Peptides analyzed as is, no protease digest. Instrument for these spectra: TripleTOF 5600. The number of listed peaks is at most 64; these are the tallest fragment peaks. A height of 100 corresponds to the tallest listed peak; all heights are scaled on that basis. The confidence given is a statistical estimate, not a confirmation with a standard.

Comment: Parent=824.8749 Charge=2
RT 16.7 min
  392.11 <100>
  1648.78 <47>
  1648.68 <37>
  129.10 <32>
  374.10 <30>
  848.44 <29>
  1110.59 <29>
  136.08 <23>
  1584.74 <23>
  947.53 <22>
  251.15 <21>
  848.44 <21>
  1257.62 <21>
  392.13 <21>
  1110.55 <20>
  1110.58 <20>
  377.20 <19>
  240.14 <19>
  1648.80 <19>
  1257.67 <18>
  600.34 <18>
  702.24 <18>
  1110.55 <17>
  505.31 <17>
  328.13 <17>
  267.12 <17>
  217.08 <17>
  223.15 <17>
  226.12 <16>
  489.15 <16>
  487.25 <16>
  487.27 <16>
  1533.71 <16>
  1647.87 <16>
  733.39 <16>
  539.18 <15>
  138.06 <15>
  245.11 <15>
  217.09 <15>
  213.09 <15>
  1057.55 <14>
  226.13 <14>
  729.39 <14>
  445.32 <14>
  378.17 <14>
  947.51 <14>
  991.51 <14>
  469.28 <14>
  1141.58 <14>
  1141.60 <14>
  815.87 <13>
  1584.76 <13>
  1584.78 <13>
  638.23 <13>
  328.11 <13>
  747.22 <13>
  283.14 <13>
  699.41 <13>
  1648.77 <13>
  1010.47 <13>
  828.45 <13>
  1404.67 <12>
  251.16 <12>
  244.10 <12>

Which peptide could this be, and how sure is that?
DEM[Oxidation]FYVDLDKKET
Certainty: 0.99

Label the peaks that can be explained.
a2	217.08
b3-CH4SO	328.11
b3-H2O	374.10
y3	377.20
b3	392.11
b4	539.18
b5	702.24
parent-H2O 2+	815.87
y7	848.44
y8	947.51
y9	1110.58
y10	1257.62
y11	1404.67
y12	1533.71